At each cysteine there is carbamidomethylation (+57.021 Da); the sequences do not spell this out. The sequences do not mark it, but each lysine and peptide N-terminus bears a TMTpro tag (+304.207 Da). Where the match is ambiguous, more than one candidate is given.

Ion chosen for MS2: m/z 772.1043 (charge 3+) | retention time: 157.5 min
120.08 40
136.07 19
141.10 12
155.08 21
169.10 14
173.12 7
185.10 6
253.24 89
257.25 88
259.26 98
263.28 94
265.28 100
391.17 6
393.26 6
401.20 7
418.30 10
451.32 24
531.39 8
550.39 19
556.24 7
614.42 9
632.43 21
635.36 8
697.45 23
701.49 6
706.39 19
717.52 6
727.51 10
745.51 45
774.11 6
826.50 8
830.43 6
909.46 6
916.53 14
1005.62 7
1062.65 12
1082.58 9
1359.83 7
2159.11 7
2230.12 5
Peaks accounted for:
Imm-F 120.08
Imm-Y 136.07
b1 418.30
y1 451.32
y2 550.39
b3-H2O 614.42
b3 632.43
y3 697.45
a4 717.52
b4-H2O 727.51
b4 745.51
y4 826.50
b6 1005.62
b7 1062.65
ID: LLTLPYGPAEEEFVK, probable
Modified residues: only the fixed ones
Molecular formula: C97[13C]14H174N18[15N]4O30
Theoretical neutral mass: 2313.3117 Da
Bonds covered: 9 of 14
Protein match: Small ribosomal subunit protein uS9m (Mrps9, G3H5N7)

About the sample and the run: Sample origin: Cricetulus griseus. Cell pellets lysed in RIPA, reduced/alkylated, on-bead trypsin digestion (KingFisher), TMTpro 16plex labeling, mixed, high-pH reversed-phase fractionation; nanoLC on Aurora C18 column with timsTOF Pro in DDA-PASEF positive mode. Sample details: run type: fraction series; strain: CHO-K1 GS; material: cells; extract: tryptic peptides, high pH reversed-phase fraction; fraction: fraction 3. Protease used: trypsin. Source instrument: timsTOF Pro.